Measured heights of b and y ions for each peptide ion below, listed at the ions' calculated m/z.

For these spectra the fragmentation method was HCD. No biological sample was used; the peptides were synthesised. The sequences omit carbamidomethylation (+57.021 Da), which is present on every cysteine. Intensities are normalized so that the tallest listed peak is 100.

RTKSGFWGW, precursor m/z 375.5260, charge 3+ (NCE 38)
(205.097,100.00)(y1)  (237.145,5.85)(b4²⁺)  (258.156,22.60)(b2)  (262.119,78.17)(y2)
(265.656,4.64)(b5²⁺)  (386.251,21.83)(b3)  (460.741,15.33)(b8²⁺)  (530.305,21.62)(b5)
(677.373,12.65)(b6)

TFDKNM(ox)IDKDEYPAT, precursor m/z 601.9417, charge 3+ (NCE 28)
(120.066,79.30)(y1)  (191.103,5.34)(y2)  (249.123,31.52)(b2)  (288.155,54.59)(y3)
(364.150,11.25)(b3)  (377.165,5.70)(b6²⁺)  (433.707,1.43)(b7²⁺)  (451.219,3.52)(y4)
(491.221,4.25)(b8²⁺)  (492.245,2.86)(b4)  (555.268,1.69)(b9²⁺)  (606.288,4.10)(b5)
(612.782,13.27)(b10²⁺)  (677.303,31.71)(b11²⁺)  (720.837,1.63)(y12²⁺)  (753.324,10.21)(b6)
(758.835,100.00)(b12²⁺)  (778.351,11.93)(y13²⁺)  (807.361,4.97)(b13²⁺)  (823.383,0.85)(y7)
(842.880,29.22)(b14²⁺)  (851.885,2.43)(y14²⁺)  (866.408,9.69)(b7)  (938.410,2.75)(y8)
(981.435,10.01)(b8)  (1051.494,0.87)(y9)  (1109.530,1.33)(b9)  (1224.557,0.68)(b10)
(1353.599,1.70)(b11)  (1516.662,0.99)(b12)

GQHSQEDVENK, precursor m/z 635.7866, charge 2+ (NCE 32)
(147.113,52.78)(y1)  (186.087,27.71)(b2)  (261.156,100.00)(y2)  (323.146,43.16)(b3)
(410.178,19.92)(b4)  (489.267,44.24)(y4)  (543.247,66.26)(y9²⁺)  (782.306,21.52)(b7)
(881.375,50.44)(b8)  (948.427,49.90)(y8)